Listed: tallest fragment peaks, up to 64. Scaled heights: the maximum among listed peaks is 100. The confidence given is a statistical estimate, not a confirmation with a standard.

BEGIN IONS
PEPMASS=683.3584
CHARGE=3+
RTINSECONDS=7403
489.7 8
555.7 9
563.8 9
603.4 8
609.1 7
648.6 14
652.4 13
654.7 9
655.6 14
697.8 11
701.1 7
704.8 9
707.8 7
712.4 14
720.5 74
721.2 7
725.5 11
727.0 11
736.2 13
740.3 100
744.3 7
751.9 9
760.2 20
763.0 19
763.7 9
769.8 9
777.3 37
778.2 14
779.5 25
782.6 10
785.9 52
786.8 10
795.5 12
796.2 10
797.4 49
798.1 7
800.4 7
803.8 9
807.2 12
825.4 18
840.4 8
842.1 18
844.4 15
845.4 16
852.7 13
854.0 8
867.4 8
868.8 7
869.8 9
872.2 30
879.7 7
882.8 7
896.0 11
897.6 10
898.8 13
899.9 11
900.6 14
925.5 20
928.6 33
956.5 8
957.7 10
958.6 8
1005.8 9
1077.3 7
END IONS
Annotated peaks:
- y8, 900.6
- y9 +G, 957.7
- y15²⁺, 720.5
- b6, 609.1
- b11²⁺, 489.7
- b17-H2O²⁺, 785.9
- b20-H2O²⁺, 928.6
Best match: APLDPDGAAAVLGDLPDSVVR, 80%

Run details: Taxonomy: Haloferax volcanii. Sample conditions: material: cytoplasmic extract, nickel affinity eluate; extract: His6-tag co-affinity isolation, tryptic digest. The digesting enzyme was trypsin. Instrument: LTQ Orbitrap Velos (fragmentation by CID). Low-resolution MS/MS; allow 0.5 m/z on fragment masses.